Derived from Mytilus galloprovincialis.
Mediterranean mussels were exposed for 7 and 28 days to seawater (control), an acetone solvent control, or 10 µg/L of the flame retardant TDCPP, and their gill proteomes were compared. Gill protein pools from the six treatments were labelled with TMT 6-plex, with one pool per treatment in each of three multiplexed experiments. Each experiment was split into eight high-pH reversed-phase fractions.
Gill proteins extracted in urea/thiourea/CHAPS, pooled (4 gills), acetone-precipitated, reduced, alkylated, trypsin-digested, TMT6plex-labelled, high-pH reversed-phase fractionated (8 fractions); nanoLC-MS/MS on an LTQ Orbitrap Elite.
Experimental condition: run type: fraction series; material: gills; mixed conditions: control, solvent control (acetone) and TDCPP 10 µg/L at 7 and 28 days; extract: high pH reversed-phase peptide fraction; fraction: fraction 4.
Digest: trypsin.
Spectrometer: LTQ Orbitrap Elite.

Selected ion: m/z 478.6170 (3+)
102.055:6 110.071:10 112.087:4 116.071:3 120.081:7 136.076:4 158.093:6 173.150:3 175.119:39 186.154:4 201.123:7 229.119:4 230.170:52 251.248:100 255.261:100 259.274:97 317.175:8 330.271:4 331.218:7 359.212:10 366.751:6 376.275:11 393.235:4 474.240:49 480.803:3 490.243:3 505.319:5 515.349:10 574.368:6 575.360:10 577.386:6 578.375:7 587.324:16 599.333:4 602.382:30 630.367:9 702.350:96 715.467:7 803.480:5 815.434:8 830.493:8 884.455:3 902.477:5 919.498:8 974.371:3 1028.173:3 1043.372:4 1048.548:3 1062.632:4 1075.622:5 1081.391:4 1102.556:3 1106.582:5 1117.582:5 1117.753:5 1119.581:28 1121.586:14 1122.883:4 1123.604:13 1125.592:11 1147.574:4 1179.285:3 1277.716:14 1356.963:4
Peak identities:
| m/z | ion |
|---|---|
| 175.119 | y1 |
| 366.751 | y4^2 |
| 480.803 | y6^2 |
| 1075.622 | y7 |
| 359.212 | b1 |
| 474.240 | b2 |
| 587.324 | b3 |
| 702.350 | b4 |
| 815.434 | b5 |
| 630.367 | b7^2 |
| 158.093 | y1-NH3 |
| 515.349 | y2-NH3 |
| 602.382 | y3-NH3 |
| 715.467 | y4-NH3 |
| 830.493 | y5-NH3 |
| 884.455 | b6-H2O |
| 331.218 | a1 |
| 102.055 | imm E |
| 112.087 | imm R-NH3 |
| 230.170 | tag ion |
Sequence: (+229.16)-EDLDLSK(+229.16)R, 99%
PTMs: a TMT 6/10/11-plex tag on the N-terminus and a TMT 6/10/11-plex tag on K7
Share of listed intensity explained: 40%
Backbone bonds with an ion: 6 of 7
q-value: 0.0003
From protein: Rootletin (MGAL_10B030738, A0A8B6DTX0)
Location: 614-621
Taxon: Mytilus galloprovincialis
Observed mass: 1432.829 Da
Order not shown by the fragments: S6-K7